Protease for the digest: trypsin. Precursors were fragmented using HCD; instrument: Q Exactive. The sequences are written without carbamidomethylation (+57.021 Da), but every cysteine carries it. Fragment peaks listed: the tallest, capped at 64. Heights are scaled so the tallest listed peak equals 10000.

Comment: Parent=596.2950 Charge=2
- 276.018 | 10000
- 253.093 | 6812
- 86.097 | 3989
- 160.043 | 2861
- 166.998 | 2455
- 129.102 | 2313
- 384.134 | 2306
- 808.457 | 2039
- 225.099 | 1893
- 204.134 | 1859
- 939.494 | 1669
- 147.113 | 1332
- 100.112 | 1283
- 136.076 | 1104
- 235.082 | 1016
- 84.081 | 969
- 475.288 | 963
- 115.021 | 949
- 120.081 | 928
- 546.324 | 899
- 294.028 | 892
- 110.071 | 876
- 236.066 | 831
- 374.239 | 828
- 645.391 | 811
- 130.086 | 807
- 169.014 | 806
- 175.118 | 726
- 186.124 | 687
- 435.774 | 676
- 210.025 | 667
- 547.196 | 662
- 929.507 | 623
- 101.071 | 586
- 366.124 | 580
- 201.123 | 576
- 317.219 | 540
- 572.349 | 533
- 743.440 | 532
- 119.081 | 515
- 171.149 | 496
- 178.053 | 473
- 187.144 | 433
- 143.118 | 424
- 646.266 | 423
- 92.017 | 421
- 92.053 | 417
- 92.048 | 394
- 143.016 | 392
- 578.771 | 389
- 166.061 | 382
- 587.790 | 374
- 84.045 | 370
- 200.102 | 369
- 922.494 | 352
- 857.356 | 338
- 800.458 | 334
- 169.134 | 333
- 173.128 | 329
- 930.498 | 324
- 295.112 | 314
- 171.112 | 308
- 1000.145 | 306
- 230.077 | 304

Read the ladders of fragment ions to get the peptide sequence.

In neutral form, the 2+ precursor at m/z 596.2950 has a mass of 1190.575 Da.

The y series goes from the C-terminus, and its starting value is water plus a proton (19.018):
y1 147.113: +128.095 = K
y2 204.134: +57.021 = G
y3 317.219: +113.085 = L/I
y4 374.239: +57.020 = G
y5 475.288: +101.049 = T
y6 546.324: +71.036 = A
y7 645.391: +99.067 = V
y8 808.457: +163.066 = Y
y9 939.494: +131.037 = M
What is left from the last y ion to MH+: 252.09 = a gap that may be D + H (this step gives no order)

With a proton (1.007) as the starting point, the b ladder from the N-terminus reads:
b2 253.093: +252.086 = a gap that may be D + H (this step gives no order)
b3 384.134: +131.041 = M
b4 547.196: +163.062 = Y
b5 646.266: +99.070 = V

From these steps alone: [gap 252.086]MYVATGLGK. L = Leu or Ile.

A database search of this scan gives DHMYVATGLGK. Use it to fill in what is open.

The gap of 252.086 is DH, calculated 252.086.
Total: 1190.575 Da calculated, 1190.575 Da from the precursor.

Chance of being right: 99%
Fragment matches: 253.093 [b2], 86.097 [imm L/I], 129.102 [y1-H2O], 384.134 [b3], 808.457 [y8], 225.099 [a2], 204.134 [y2], 939.494 [y9], 147.113 [y1], 136.076 [imm Y], 235.082 [b2-H2O], 84.081 [imm K-NH3], 475.288 [y5], 546.324 [y6], 110.071 [imm H], 374.239 [y4], 645.391 [y7], 130.086 [y1-NH3], 186.124 [y2-H2O], 547.196 [b4], 366.124 [b3-H2O], 317.219 [y3], 143.118 [int. VA-CO], 646.266 [b5], 857.356 [b8-H2O], 295.112 [int. MY], 171.112 [int. VA]